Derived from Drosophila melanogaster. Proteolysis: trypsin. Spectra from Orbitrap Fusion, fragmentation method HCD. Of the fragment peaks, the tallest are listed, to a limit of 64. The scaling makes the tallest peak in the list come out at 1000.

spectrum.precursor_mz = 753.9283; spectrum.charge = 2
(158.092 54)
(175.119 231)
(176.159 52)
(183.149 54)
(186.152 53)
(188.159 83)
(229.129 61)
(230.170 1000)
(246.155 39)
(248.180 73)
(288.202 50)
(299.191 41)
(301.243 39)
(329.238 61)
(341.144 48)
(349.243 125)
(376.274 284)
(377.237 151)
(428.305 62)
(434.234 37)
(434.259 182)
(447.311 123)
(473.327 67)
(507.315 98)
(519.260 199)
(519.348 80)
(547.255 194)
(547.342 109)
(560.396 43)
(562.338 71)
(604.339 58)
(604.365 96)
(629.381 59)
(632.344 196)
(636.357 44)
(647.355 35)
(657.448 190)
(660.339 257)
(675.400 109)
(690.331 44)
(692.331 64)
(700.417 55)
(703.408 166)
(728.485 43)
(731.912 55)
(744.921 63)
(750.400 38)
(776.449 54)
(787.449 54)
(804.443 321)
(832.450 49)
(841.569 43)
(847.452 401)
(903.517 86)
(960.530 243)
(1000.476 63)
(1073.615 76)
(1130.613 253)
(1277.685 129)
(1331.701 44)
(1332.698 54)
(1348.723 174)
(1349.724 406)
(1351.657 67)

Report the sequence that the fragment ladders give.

Since the precursor at m/z 753.9283 has charge 2+, its neutral mass is 1505.842 Da.

y ladder as read from the C-terminus, with water plus a proton (19.018) as the base:
y1 175.119: +156.101 = R
y2 246.155: +71.036 = A
y4 434.234: +188.079 = a gap that fits G + M, or S + T (order open)
y6 604.339: +170.105 = a gap that fits A + V, or G + L/I (order open)
y7 703.408: +99.069 = V
y8 832.450: +129.042 = E
y 1130.613: +298.163 = a gap, not read here
MH+ exceeds the last y ion by 376.24, corresponding to F with the terminal +229.16

b series, N-terminal end first, starting from the mass of a proton (1.007):
b1 377.237: +376.230 = F with the terminal +229.16
b2 434.259: +57.022 = G
b3 547.342: +113.083 = L/I
b4 604.365: +57.023 = G
b5 675.400: +71.035 = A
b6 804.443: +129.043 = E
b7 903.517: +99.074 = V
b8 960.530: +57.013 = G
b9 1073.615: +113.085 = L/I

Combined: (+229.16)-FGLGAEVGL[gap 188.079]AR. These steps give only the mass of each gap. I and L are not distinguished.

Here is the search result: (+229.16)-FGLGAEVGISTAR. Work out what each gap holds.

- ST: calculated 188.080, observed 188.079
Calculated mass 1505.840 Da; observed 1505.842 Da.

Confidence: 0.99
Identified fragments: y(1) at 175.119; y(2) at 246.155; y(4) at 434.234; y(6) at 604.339; y(7) at 703.408; y(8) at 832.450; y(12) at 1130.613; b(1) at 377.237; b(2) at 434.259; b(3) at 547.342; b(4) at 604.365; b(5) at 675.400; b(6) at 804.443; b(7) at 903.517; b(8) at 960.530; b(9) at 1073.615; y(1)-NH3 at 158.092; y(2)-NH3 at 229.129; a(1) at 349.243; a(3) at 519.348; a(6) at 776.449; prec-H2O(2+) at 744.921; intact tag at 230.170